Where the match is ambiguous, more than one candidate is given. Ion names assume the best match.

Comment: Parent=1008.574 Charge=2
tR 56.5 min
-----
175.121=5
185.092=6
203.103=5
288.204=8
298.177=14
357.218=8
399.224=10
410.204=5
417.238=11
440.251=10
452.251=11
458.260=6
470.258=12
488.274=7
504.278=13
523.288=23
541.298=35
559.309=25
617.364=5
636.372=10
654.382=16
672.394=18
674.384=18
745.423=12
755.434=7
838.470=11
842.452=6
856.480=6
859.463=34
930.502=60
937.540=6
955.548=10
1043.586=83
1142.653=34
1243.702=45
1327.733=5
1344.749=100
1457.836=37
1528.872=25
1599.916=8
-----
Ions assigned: y13 (1344.749), y10 (1043.586), y9 (930.502), y12 (1243.702), y14 (1457.836), b6-H2O (541.298), y11 (1142.653), y8 (859.463), y15 (1528.872), b6 (559.309), b7 (672.394), y6 (674.384), b7-H2O (654.382), b3-H2O (298.177), y4 (504.278), b5-H2O (470.258), y7 (745.423), b4 (417.238), b10-H2O (955.548), b4-H2O (399.224), y2 (288.204), b5 (488.274), b8-H2O (755.434), b9-H2O (856.480), b2-H2O (185.092), y1 (175.121), y5 (617.364), b2 (203.103), y13-NH3 (1327.733)
What it could be:
  TTLTAAITTVLANAGLSELR (confidence 0.99)
Modifications: none | Elemental formula: C87H154N24O30 | Species: Cellulophaga lytica | Observed mass: 2015.133 Da | Residues the ladder does not order: L3-T4, S17-E18

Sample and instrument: The study's record names Cellulophaga lytica and Pseudosulfitobacter pseudonitzschiae. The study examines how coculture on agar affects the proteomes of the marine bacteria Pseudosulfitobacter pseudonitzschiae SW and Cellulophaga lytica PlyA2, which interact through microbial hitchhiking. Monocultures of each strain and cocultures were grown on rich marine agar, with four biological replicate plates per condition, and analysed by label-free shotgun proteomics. The enzyme used for digestion was trypsin. Instrument: Orbitrap Exploris 480; fragmentation: HCD.